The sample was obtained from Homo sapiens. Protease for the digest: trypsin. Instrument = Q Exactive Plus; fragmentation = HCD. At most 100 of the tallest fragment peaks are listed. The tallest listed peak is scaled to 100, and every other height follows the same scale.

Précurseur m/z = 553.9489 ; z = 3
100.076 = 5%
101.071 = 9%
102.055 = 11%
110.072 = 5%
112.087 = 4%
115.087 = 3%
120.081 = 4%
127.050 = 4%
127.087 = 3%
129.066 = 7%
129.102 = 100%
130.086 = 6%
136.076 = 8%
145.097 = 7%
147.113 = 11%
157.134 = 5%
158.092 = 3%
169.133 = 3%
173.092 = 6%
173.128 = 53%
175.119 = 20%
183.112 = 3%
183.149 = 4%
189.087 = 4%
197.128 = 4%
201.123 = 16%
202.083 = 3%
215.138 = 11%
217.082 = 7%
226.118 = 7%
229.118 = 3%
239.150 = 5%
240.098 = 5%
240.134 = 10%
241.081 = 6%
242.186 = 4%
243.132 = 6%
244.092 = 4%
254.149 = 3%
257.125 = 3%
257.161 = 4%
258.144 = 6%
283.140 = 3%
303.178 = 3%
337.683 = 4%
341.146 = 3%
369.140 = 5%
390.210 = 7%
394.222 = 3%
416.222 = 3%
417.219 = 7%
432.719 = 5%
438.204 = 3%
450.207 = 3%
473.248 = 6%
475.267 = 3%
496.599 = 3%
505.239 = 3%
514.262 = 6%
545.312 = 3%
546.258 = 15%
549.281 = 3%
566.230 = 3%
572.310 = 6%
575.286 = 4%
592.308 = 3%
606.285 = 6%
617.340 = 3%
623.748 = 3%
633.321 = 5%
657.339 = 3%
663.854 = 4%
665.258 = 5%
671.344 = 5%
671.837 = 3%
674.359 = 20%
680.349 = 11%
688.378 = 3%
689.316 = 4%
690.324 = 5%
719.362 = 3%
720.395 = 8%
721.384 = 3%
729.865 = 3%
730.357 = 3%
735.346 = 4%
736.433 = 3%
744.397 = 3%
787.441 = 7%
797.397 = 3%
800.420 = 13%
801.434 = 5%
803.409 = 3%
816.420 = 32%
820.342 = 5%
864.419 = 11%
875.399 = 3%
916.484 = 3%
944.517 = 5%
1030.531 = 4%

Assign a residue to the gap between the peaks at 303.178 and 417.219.
Peak-to-peak difference 114.041; matches asparagine (N), residue mass 114.043.

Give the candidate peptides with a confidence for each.
GDKSELNEIKENQR
Reliability: firm

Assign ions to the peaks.
674.36 y5, 175.12 y1, 546.26 y4, 102.06 imm E, 680.35 y11++, 101.07 imm Q, 417.22 y3, 787.44 y6, 572.31 y9++, 671.34 y11-H2O++, 1030.53 y8, 112.09 imm R-NH3, 337.68 y5++, 283.14 b3-H2O, 303.18 y2, 916.48 y7, 744.40 y12++, 394.22 y6++, 158.09 y1-NH3, 657.34 y5-NH3, 549.28 b10-NH3++, 671.84 y11-NH3++, 496.60 y12+++